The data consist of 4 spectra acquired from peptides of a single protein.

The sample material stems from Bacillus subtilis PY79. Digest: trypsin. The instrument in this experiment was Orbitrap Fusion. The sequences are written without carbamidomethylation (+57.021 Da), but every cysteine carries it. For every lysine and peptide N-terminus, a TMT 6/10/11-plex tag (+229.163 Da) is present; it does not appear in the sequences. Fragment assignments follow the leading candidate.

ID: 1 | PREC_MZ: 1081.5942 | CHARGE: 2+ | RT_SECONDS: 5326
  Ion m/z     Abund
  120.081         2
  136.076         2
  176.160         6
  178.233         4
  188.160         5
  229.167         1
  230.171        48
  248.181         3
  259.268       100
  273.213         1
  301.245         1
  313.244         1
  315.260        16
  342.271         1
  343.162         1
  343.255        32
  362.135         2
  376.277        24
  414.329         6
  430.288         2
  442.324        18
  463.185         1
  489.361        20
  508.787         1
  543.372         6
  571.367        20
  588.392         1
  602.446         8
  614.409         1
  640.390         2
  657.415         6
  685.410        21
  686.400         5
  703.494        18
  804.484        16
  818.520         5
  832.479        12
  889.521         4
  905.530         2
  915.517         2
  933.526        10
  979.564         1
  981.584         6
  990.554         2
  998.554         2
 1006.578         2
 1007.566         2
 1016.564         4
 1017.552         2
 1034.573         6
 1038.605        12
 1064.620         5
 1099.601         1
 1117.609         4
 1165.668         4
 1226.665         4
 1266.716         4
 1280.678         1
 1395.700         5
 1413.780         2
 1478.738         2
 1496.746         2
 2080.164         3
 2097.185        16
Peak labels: 376.277 -> y1 +K | 489.361 -> y2 +L | 602.446 -> y3 +I | 703.494 -> y4 +T | 818.520 -> y5 +D | 981.584 -> y6 +Y | 343.255 -> b1 +L | 442.324 -> b2 +V | 571.367 -> b3 +E | 685.410 -> b4 +N | 832.479 -> b5 +F | 933.526 -> b6 +T | 1034.573 -> b7 +T | 1064.620 -> y7-CH4SO | 1165.668 -> y8-CH4SO | 1266.716 -> y9-CH4SO | 1413.780 -> y10-CH4SO | 915.517 -> b6-H2O | 1016.564 -> b7-H2O | 1017.552 -> b7-NH3 | 1117.609 -> b8-CH4SO | 1280.678 -> b9-CH4SO | 1395.700 -> b10-CH4SO | 1496.746 -> b11-CH4SO | 315.260 -> a1 | 414.329 -> a2 | 543.372 -> a3 | 657.415 -> a4 | 804.484 -> a5 | 905.530 -> a6 | 1006.578 -> a7 | 343.162 -> VEN internal | 120.081 -> F immonium | 136.076 -> Y immonium | 230.171 -> cleaved tag
Candidates:
1. LVENFTTM[+15.9949]YDTILK 0.99

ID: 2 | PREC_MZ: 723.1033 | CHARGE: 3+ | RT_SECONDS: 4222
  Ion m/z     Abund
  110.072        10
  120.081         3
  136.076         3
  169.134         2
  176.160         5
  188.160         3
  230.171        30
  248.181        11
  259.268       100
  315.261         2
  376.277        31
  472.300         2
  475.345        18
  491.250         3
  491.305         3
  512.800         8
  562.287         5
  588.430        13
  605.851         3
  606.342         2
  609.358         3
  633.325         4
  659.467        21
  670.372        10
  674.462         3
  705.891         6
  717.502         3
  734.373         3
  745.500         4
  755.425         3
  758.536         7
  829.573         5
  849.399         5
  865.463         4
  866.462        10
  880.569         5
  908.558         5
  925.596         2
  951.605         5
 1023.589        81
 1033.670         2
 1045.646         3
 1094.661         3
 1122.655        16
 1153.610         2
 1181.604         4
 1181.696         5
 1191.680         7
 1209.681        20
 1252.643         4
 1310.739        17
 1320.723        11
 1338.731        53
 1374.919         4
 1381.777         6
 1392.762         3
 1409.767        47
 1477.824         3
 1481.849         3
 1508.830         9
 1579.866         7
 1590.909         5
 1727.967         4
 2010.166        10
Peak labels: 376.277 -> y1 +K | 475.345 -> y2 +V | 588.430 -> y3 +L | 659.467 -> y4 +A | 758.536 -> y5 +V | 829.573 -> y6 +A | 1045.646 -> y8 +SE | 674.462 -> b2 +SK | 745.500 -> b3 +A | 908.558 -> b4 +Y | 1023.589 -> b5 +D | 1122.655 -> b6 +V | 1209.681 -> b7 +S | 1338.731 -> b8 +E | 1409.767 -> b9 +A | 1508.830 -> b10 +V | 1579.866 -> b11 +A | 1191.680 -> b7-H2O | 1320.723 -> b8-H2O | 717.502 -> a3 | 880.569 -> a4 | 1094.661 -> a6 | 1181.696 -> a7 | 1310.739 -> a8 | 1381.777 -> a9 | 136.076 -> Y immonium | 230.171 -> cleaved tag
Candidates:
1. SKAYDVSEAVALVK 0.99

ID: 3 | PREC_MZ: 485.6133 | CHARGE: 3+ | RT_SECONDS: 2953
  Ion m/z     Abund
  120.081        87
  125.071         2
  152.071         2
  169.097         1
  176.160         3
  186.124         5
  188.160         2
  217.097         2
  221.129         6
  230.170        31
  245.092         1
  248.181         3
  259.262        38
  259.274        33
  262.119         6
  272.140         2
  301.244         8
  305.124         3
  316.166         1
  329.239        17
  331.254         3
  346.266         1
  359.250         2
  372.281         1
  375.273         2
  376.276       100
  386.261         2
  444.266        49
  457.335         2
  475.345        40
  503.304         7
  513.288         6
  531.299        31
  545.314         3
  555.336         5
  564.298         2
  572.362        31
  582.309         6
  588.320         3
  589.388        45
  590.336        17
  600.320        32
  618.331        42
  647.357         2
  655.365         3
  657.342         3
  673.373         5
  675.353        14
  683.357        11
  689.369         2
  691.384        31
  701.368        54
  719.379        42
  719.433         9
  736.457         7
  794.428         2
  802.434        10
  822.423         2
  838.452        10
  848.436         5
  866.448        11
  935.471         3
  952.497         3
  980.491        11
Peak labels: 376.276 -> y1 +K | 475.345 -> y2 +V | 589.388 -> y3 +N | 736.457 -> y4 +F | 329.239 -> b1 +V | 444.266 -> b2 +D | 531.299 -> b3 +S | 618.331 -> b4 +S | 719.379 -> b5 +T | 866.448 -> b6 +F | 980.491 -> b7 +N | 359.250 -> y1-NH3 | 457.335 -> y2-H2O | 572.362 -> y3-NH3 | 719.433 -> y4-NH3 | 513.288 -> b3-H2O | 600.320 -> b4-H2O | 701.368 -> b5-H2O | 848.436 -> b6-H2O | 301.244 -> a1 | 503.304 -> a3 | 590.336 -> a4 | 691.384 -> a5 | 838.452 -> a6 | 952.497 -> a7 | 262.119 -> FN internal | 120.081 -> F immonium | 230.170 -> cleaved tag
Candidates:
1. VDSSTFNVK 0.99

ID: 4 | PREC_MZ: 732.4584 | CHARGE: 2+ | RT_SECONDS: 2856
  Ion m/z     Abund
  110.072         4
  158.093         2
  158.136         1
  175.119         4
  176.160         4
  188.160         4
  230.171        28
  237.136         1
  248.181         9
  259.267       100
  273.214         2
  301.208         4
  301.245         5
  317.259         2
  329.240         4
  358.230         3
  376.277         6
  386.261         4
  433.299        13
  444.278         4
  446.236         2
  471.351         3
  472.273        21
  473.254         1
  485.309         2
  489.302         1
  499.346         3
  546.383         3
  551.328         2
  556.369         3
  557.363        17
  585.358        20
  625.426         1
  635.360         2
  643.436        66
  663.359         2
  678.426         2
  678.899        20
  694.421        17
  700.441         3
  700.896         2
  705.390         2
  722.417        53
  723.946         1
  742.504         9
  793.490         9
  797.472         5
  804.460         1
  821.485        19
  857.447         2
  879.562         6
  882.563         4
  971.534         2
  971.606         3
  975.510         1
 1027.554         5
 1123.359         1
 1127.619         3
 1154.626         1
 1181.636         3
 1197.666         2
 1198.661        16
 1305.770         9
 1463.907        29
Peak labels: 376.277 -> y1 +K | 433.299 -> y2 +G | 546.383 -> y3 +I | 643.436 -> y4 +P | 742.504 -> y5 +V | 879.562 -> y6 +H | 301.208 -> b1 +A | 358.230 -> b2 +G | 472.273 -> b3 +N | 585.358 -> b4 +I | 722.417 -> b5 +H | 821.485 -> b6 +V | 625.426 -> y4-H2O | 705.390 -> b5-NH3 | 804.460 -> b6-NH3 | 273.214 -> a1 | 444.278 -> a3 | 557.363 -> a4 | 694.421 -> a5 | 793.490 -> a6 | 723.946 -> prec-NH3++ | 1463.907 -> prec | 237.136 -> HV internal | 110.072 -> H immonium | 230.171 -> cleaved tag
Candidates:
1. AGNIHVPIGK 0.99

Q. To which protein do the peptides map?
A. Large ribosomal subunit protein uL1 (rplA, Q06797).

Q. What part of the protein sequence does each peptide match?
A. SKAYDVSEAVALVK (18-31), AGNIHVPIGK (168-177), LVENFTTMYDTILK (185-198), VDSSTFNVK (224-232).

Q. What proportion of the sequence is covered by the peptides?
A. Coverage by residue: 47 of 232 (20%).